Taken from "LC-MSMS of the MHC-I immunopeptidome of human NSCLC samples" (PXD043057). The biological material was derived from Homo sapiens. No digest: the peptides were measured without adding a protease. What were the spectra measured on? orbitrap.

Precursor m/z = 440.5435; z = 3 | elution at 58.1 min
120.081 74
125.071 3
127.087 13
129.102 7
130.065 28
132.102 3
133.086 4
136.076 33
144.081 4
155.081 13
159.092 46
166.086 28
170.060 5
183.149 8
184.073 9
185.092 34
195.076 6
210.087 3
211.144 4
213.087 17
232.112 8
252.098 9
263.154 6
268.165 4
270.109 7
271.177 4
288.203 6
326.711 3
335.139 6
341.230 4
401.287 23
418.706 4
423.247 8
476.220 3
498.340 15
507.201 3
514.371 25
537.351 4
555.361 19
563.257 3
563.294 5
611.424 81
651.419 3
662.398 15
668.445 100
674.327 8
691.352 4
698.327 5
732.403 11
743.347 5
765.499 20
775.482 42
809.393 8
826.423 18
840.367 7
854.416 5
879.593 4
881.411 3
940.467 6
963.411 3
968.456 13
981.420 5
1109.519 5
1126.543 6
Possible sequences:
- KYRDQYNWF (very strong)
Elemental formula: C63H82N16O16; Precursor mass error: -0.6 ppm; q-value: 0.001; Protein match: C1GALT1-specific chaperone 1 (C1GALT1C1, Q96EU7); Protein positions: 132-140; Order not shown by the fragments: K1-D4
Labelled peaks: imm F at 120.081; imm W at 159.092; imm Y at 136.076; y1 at 166.086; a6 at 826.423; b7 at 968.456; b5-NH3 at 674.327; a7 at 940.467; b6 at 854.416; b4 at 563.294; b5 at 691.352; b6-H2O(2+) at 418.706; b7-NH3(2+) at 476.220; int YRDQ at 563.257